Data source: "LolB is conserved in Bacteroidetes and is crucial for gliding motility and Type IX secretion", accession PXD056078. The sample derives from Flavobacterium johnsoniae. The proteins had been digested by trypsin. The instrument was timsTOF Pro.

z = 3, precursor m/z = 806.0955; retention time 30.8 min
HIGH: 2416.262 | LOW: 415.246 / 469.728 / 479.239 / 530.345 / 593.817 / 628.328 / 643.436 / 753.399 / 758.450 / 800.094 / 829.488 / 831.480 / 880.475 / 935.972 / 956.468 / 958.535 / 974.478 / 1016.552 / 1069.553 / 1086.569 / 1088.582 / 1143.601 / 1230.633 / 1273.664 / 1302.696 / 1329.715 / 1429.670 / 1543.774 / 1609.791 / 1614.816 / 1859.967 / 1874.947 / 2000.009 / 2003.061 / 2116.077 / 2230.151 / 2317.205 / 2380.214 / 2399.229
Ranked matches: {"VSIDKDNTTIVSGAGEADIIKNR": "99%"}
Precursor mass error: +1.7 ppm; Intensity explained: 83%; Bonds covered: 13 of 22; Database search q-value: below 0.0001; Protein match: Chaperonin GroEL (groEL, A5FIV1); Location: 323-345; Protein's organism: Flavobacterium johnsoniae
Peaks accounted for: 530.345 = y4; 643.436 = y5; 758.450 = y6; 829.488 = y7; 415.246 = y7++; 958.535 = y8; 1086.569 = y10; 1143.601 = y11; 1230.633 = y12; 1329.715 = y13; 2230.151 = y21; 2317.205 = y22; 974.478 = b9; 593.817 = b11++; 1273.664 = b12; 2000.009 = b20; 956.468 = b9-H2O; 479.239 = b9-NH3++; 1069.553 = b10-H2O; 628.328 = b12-H2O++; 800.094 = parent-H2O+++; 2416.262 = parent